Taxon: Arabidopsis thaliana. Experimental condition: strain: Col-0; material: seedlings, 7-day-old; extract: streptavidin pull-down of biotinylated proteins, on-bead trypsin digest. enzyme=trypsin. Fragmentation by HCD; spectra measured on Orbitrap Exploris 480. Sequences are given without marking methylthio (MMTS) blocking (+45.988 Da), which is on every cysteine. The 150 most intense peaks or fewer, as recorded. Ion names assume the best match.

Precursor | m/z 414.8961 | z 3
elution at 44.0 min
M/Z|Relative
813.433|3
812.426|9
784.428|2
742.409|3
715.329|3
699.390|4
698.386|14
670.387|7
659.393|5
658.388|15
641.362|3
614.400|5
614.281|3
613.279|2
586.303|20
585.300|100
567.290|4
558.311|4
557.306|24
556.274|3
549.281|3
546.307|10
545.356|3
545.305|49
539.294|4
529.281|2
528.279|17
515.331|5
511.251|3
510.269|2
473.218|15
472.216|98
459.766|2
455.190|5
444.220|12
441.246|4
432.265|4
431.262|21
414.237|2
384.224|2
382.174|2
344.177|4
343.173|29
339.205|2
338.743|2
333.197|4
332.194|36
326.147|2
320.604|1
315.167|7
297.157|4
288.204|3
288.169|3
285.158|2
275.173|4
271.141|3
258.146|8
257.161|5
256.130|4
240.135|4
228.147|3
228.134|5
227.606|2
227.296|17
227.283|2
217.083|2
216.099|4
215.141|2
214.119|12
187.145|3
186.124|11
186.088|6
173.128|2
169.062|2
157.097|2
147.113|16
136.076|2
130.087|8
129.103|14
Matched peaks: 147.113 is y1 +K | 275.173 is y2 +Q | 332.194 is y3 +G | 431.262 is y4 +V | 545.305 is y5 +N | 658.388 is y6 +I | 228.147 is b2 +RA | 343.173 is b3 +D | 472.216 is b4 +E | 585.300 is b5 +L | 698.386 is b6 +I | 812.426 is b7 +N | 129.103 is y1-H2O | 130.087 is y1-NH3 | 257.161 is y2-H2O | 258.146 is y2-NH3 | 315.167 is y3-NH3 | 528.279 is y5-NH3 | 641.362 is y6-NH3 | 326.147 is b3-NH3 | 455.190 is b4-NH3 | 227.606 is b4-H2O²⁺ | 567.290 is b5-H2O | 444.220 is a4 | 557.306 is a5 | 670.387 is a6 | 784.428 is a7 | 157.097 is internal VG | 186.088 is internal GQ | 186.124 is internal NV-CO | 214.119 is internal NV | 228.134 is internal IN | 271.141 is internal NVG | 285.158 is internal VGQ | 384.224 is internal INVG | 333.197 is y3 M+1 | 344.177 is b3 M+1 | 432.265 is y4 M+1 | 473.218 is b4 M+1 | 529.281 is y5-NH3 M+1 | 546.307 is y5 M+1 | 558.311 is a5 M+1 | 586.303 is b5 M+1 | 659.393 is y6 M+1 | 699.390 is b6 M+1 | 813.433 is b7 M+1
Shortlist:
1. RADELINVGQK [0.90]
PTMs: none; Calculated mass: 1241.6728 Da; Intensity explained: 86%; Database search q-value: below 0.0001; Precursor neutral mass: 1241.666 Da; Stretches of unproven order: R1-A2